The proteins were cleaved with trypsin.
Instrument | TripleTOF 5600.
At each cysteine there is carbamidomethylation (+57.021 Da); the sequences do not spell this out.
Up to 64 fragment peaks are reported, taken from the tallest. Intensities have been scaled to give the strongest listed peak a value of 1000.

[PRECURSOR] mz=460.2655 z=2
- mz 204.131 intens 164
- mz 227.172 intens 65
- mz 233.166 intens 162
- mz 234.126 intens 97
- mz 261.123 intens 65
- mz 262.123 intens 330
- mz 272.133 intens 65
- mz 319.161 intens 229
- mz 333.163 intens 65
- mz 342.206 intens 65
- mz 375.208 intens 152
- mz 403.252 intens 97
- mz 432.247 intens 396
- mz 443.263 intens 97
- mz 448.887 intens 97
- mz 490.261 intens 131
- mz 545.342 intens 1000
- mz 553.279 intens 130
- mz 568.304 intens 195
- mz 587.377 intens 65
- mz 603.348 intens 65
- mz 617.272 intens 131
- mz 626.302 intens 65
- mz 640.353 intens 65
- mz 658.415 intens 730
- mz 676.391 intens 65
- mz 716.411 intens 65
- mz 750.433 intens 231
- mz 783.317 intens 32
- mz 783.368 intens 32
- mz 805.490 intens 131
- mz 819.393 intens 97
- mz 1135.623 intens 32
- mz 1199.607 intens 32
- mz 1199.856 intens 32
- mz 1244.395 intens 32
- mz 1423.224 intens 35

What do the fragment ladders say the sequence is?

The neutral mass is 918.516 Da for the 2+ precursor at m/z 460.2655.

y ladder (C-terminus first), start = water + proton (19.018):
y2 204.131: +185.113 = a gap consistent with G + K
y3 319.161: +115.030 = D
y4 432.247: +113.086 = L/I
y5 545.342: +113.095 = L/I
y6 658.415: +113.073 = L/I
y7 805.490: +147.075 = F
Remaining mass between the last y ion and MH+: 114.03 = perhaps N, or G + G

b fragments, read from the N-terminus, starting with one proton (1.007):
b? 262.123: +261.116 = a gap consistent with F + N
b? 375.208: +113.085 = L/I
b? 716.411: +341.203 = an unread stretch
Remainder from the last b ion to MH+ minus water: 185.10 = a gap consistent with G + K

From these steps alone: [114.03]FLLLD[185.113]. L = Leu or Ile.

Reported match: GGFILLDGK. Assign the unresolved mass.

114.03 = GG (calculated 114.043)
185.113 = GK (calculated 185.116)
Its calculated mass is 918.517 Da, and the precursor gives 918.516.

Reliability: firm
Peak identities: 204.131: y2, 319.161: y3, 432.247: y4, 545.342: y5, 658.415: y6, 805.490: y7, 403.252: y7^2, 262.123: b3, 375.208: b4, 716.411: b7, 234.126: a3, 342.206: internal-LLD